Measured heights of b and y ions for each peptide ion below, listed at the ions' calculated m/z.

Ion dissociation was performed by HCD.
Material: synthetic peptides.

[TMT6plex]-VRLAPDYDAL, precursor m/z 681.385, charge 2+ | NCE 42
132.102 0.18 y1
203.139 0.09 y2
329.239 0.39 b1
383.760 0.06 b5²⁺
441.274 1.00 b6²⁺
485.340 0.06 b2
522.806 0.05 b7²⁺
580.319 0.56 b8²⁺
598.424 0.03 b3
615.838 0.02 b9²⁺
669.461 0.03 b4
881.541 0.12 b6
1159.631 0.07 b8

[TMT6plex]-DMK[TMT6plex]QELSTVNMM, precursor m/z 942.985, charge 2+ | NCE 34
150.058 0.05 y1
281.099 0.14 y2
345.197 0.30 b1
395.142 0.04 y3
476.238 0.06 b2
602.344 0.62 b6²⁺
645.860 0.86 b7²⁺
696.384 0.98 b8²⁺
745.918 0.40 b9²⁺
802.940 1.00 b10²⁺
833.496 0.06 b3
868.460 0.11 b11²⁺
961.554 0.05 b4
1090.597 0.11 b5
1203.681 0.08 b6
1290.713 0.07 b7
1391.760 0.05 b8
1490.829 0.02 b9
1540.773 0.01 y11
1604.872 0.02 b10

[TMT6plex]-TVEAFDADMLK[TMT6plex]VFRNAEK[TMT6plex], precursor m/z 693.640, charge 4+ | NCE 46
331.218 0.59 b1
376.276 0.39 y1
423.753 0.02 y5²⁺
430.286 0.43 b2
497.288 0.03 y6²⁺
505.318 0.18 y2
546.822 0.05 y7²⁺
559.329 1.00 b3
565.344 0.16 y10³⁺
576.355 0.17 y3
627.366 0.05 y12³⁺
630.366 0.75 b4
690.398 0.22 y4
714.731 0.01 y14³⁺
725.451 0.05 y8²⁺
738.410 0.01 y15³⁺
777.434 0.13 b5
781.993 0.02 y9²⁺
799.428 0.01 b17³⁺
814.447 0.02 y17³⁺
840.458 0.06 b11²⁺
846.500 0.03 y5
847.513 0.11 y10²⁺
889.992 0.02 b12²⁺
892.461 0.35 b6
905.026 0.03 y11²⁺
940.545 0.06 y12²⁺
963.498 0.05 b7
993.568 0.04 y6
998.059 0.04 y13²⁺
1071.593 0.03 y14²⁺
1078.525 0.26 b8
1092.636 0.05 y7
1107.111 0.03 y15²⁺
1171.633 0.02 y16²⁺
1209.566 0.06 b9
1322.650 0.03 b10

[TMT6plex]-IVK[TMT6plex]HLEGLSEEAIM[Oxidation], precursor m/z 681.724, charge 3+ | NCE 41
166.053 1.00 y1
279.137 0.24 y2
343.254 0.15 b1
350.174 0.01 y3
400.294 0.12 b3²⁺
442.323 0.08 b2
468.823 0.43 b4²⁺
525.365 0.27 b5²⁺
589.887 0.40 b6²⁺
618.397 0.51 b7²⁺
674.939 0.30 b8²⁺
718.456 0.23 b9²⁺
782.977 0.34 b10²⁺
799.581 0.05 b3
847.498 0.26 b11²⁺
883.017 0.05 b12²⁺
936.639 0.03 b4

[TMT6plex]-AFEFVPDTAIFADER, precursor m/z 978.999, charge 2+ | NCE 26
175.119 0.16 y1
301.207 0.23 b1
304.162 1.00 y2
419.188 0.02 y3
448.276 0.13 b2
490.226 0.02 y4
577.318 0.31 b3
637.294 0.05 y5
724.387 0.28 b4
823.455 0.81 b5
922.463 0.37 y8
1035.535 0.32 b7
1134.543 0.47 y10
1233.611 0.09 y11
1320.704 0.03 b10
1380.679 0.05 y12
1509.722 0.02 y13
1653.836 0.06 b13

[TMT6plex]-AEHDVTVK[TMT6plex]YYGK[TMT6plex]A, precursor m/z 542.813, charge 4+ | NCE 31
284.158 0.20 b3²⁺
301.207 0.01 b1
334.202 0.02 y4²⁺
341.672 1.00 b4²⁺
391.206 0.32 b5²⁺
430.250 0.11 b2
441.730 0.16 b6²⁺
446.931 0.42 b8³⁺
491.264 0.03 b7²⁺
501.285 0.14 b9³⁺
504.334 0.26 y3
567.309 0.05 b3
580.335 0.02 y11³⁺
594.363 0.37 y6²⁺
643.897 0.26 y7²⁺
667.398 0.16 y4
669.893 0.02 b8²⁺
682.336 0.08 b4
694.421 0.75 y8²⁺
743.955 0.24 y9²⁺
801.469 0.15 y10²⁺
830.461 0.13 y5

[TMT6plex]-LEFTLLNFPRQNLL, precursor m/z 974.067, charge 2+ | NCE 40
245.186 0.02 y2
343.254 0.66 b1
472.297 1.00 b2
487.287 0.03 y4
619.365 0.41 b3
643.389 0.04 y5
720.413 0.77 b4
730.927 0.08 b10²⁺
738.422 0.01 y12²⁺
740.441 0.46 y6
794.956 0.03 b11²⁺
833.497 0.75 b5
851.978 0.08 b12²⁺
887.510 0.22 y7
908.520 0.03 b13²⁺
946.581 0.45 b6
1001.553 0.31 y8
1060.624 0.53 b7
1114.637 0.30 y9
1207.692 0.16 b8
1227.721 0.23 y10
1304.745 0.02 b9
1328.769 0.22 y11
1475.837 0.25 y12
1604.880 0.22 y13

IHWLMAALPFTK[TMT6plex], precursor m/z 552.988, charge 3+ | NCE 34
251.150 0.15 b2
361.226 0.57 y4²⁺
376.276 0.51 y1
437.230 0.25 b3
477.323 1.00 y2
550.314 0.10 b4
624.392 0.58 y3
681.354 0.07 b5
721.445 0.92 y4
752.391 0.14 b6
823.428 0.44 b7
936.512 0.10 b8

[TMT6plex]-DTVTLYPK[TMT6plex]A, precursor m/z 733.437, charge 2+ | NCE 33
345.197 0.28 b1
446.245 0.27 b2
447.313 0.05 y2
544.366 1.00 y3
545.313 0.14 b3
646.361 0.31 b4
688.913 0.16 b8²⁺
707.429 0.34 y4
759.445 0.41 b5
820.513 0.09 y5
921.561 0.16 y6
922.508 0.39 b6
1020.629 0.05 y7
1121.677 0.05 y8

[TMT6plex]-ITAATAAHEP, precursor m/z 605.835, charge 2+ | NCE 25
382.172 0.02 y3
483.782 0.25 b8²⁺
548.303 1.00 b9²⁺
758.461 0.02 b6
829.498 0.10 b7
966.557 0.02 b8